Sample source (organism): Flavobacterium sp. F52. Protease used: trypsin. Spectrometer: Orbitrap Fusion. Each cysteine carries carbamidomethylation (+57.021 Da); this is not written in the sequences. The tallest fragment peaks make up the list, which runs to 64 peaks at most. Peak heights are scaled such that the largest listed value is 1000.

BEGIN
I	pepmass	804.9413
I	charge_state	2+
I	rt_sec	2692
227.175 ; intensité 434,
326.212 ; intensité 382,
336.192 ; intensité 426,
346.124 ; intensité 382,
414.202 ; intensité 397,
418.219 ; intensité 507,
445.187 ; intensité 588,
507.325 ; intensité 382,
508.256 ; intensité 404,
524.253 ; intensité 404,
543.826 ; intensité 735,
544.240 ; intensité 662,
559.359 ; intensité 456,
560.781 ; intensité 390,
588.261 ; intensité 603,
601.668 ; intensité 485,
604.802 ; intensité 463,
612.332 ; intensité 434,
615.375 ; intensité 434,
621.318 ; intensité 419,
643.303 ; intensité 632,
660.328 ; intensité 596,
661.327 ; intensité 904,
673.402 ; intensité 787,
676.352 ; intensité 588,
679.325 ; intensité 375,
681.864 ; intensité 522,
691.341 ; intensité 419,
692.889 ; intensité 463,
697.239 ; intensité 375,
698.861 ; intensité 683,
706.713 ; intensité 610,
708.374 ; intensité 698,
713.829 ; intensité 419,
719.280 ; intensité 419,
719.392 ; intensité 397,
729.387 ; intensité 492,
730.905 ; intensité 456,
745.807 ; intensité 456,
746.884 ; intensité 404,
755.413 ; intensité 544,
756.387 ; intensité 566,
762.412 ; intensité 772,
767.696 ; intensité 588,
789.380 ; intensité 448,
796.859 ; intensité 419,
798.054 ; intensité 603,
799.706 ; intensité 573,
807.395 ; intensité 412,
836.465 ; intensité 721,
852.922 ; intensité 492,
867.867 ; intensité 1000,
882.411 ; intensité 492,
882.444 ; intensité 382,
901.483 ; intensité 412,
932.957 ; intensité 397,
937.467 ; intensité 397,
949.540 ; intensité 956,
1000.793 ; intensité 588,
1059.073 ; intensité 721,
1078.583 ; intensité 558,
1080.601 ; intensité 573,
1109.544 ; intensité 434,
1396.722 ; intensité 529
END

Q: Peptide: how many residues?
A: 13 residues.

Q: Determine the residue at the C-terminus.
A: Lysine [K].

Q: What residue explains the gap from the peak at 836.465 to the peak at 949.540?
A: The gap comes to 113.075. The residue that fits is leucine or isoleucine (L/I), residue mass 113.084.

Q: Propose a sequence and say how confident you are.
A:
1. VLGNFEIYNWLLK (high)

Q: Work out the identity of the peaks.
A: [(559.359, "y(4)+"), (643.303, "b(6)-NH3+"), (660.328, "b(6)+"), (673.402, "y(5)+"), (698.861, "y(11)++"), (746.884, "y(12)-NH3++"), (755.413, "y(12)++"), (756.387, "b(7)-NH3+"), (836.465, "y(6)+"), (949.540, "y(7)+"), (1078.583, "y(8)+"), (1396.722, "y(11)+")]

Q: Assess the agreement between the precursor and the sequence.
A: The expected m/z is 804.9429, making the error -1.9 ppm.